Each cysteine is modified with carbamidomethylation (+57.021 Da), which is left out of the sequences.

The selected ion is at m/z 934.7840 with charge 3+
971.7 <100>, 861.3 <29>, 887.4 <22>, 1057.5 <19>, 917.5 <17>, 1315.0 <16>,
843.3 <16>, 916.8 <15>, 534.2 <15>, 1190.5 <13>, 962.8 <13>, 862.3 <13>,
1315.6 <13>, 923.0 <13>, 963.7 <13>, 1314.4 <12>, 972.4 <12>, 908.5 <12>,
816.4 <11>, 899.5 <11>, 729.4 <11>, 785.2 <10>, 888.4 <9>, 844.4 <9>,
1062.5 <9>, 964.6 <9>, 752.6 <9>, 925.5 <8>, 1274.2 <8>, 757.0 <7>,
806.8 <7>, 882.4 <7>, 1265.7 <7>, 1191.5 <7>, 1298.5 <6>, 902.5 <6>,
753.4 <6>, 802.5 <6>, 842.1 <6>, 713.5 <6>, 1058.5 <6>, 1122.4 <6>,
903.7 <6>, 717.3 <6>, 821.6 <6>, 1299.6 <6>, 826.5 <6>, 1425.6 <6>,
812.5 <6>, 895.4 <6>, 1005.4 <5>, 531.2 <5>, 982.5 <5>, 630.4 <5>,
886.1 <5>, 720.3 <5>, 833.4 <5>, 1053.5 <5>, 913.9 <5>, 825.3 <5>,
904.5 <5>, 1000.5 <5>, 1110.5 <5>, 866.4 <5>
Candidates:
1. EGTDSSQGVPQIVSNINACQSVADAVR - 90%
Calculated monoisotopic mass: 2801.3250 Da
Error: +1.8 ppm
Share of listed intensity explained: 39%
Bonds covered: 10 of 26
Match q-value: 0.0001
Neutral mass: 2801.330 Da
Stretches of unproven order: E1-V9, Q11-I12, S14-I16, N17-A18, C19-Q20, A23-V26
Explained peaks:
mz,ion
531.2,y(5)
630.4,y(6)
717.3,y(7)
1005.4,y(9)
1190.5,y(11)
802.5,y(15)++
923.0,y(17)++
971.7,y(18)++
861.3,b(9)
1298.5,b(13)
899.5,b(18)++
1315.0,b(26)++
843.3,b(9)-H2O
862.3,b(9) isotope
1191.5,y(11) isotope
1299.6,b(13) isotope

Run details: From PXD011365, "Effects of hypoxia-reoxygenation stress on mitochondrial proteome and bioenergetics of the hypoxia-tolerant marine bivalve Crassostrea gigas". Species of origin: Magallana gigas. Sample details: material: gill mitochondria; extract: phosphoprotein-enriched mitochondrial proteins. Protein cleavage by trypsin. Low-resolution MS/MS; allow 0.5 m/z on fragment masses.